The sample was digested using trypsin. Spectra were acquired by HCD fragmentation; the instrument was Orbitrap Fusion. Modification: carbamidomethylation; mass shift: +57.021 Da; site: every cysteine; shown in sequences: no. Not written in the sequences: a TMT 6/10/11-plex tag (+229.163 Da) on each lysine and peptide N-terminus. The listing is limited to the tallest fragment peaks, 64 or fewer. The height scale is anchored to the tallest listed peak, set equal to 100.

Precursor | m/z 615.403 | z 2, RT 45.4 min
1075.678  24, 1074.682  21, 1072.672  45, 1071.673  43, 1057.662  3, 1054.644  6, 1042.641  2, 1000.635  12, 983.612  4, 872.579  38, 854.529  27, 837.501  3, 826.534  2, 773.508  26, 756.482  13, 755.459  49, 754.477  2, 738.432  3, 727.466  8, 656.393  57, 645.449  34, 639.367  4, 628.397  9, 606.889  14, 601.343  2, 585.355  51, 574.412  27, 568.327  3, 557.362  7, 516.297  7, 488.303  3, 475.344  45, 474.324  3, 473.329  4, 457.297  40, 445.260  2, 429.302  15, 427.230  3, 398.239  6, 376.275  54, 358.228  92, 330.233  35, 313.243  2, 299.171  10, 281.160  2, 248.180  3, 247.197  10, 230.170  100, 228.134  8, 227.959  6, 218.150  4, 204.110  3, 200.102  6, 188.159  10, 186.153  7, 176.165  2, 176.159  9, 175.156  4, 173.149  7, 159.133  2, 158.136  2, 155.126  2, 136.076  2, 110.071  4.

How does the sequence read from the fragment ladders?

The neutral mass is 1228.791 Da for the 2+ precursor at m/z 615.403.

Reading the y ions from the C-terminus, with water plus a proton (19.018) as the start:
y1 376.275: +357.257 = K(+229.16)
y2 475.344: +99.069 = V
y3 574.412: +99.068 = V
y4 645.449: +71.037 = A
y5 773.508: +128.059 = Q
y6 872.579: +99.071 = V
Delta mass, final y ion to intact peptide (MH+): 357.22 = Q with the terminal +229.16

Beginning at a proton (1.007), read the b ions from the N-terminus:
b1 358.228: +357.221 = Q with the terminal +229.16
b2 457.297: +99.069 = V
b3 585.355: +128.058 = Q
b4 656.393: +71.038 = A
b5 755.459: +99.066 = V
b6 854.529: +99.070 = V
(MH+ - H2O) less the final b ion: 357.26 = K(+229.16)

The peptide in the match is QVQAVVK, at 1228.791 Da by calculation.

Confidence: 0.99
Interpreted peaks: 200.102 [int(QA)]; 228.134 [int(VQ)]; 230.170 [whole tag]; 299.171 [int(VQA)]; 330.233 [a1]; 358.228 [b1]; 376.275 [y1]; 398.239 [int(VQAV)]; 429.302 [a2]; 457.297 [b2]; 475.344 [y2]; 557.362 [a3]; 568.327 [b3-NH3]; 574.412 [y3]; 585.355 [b3]; 606.889 [precursor-NH3 2+]; 628.397 [a4]; 639.367 [b4-NH3]; 645.449 [y4]; 656.393 [b4]; 727.466 [a5]; 738.432 [b5-NH3]; 755.459 [b5]; 756.482 [y5-NH3]; 773.508 [y5]; 826.534 [a6]; 837.501 [b6-NH3]; 854.529 [b6]; 872.579 [y6]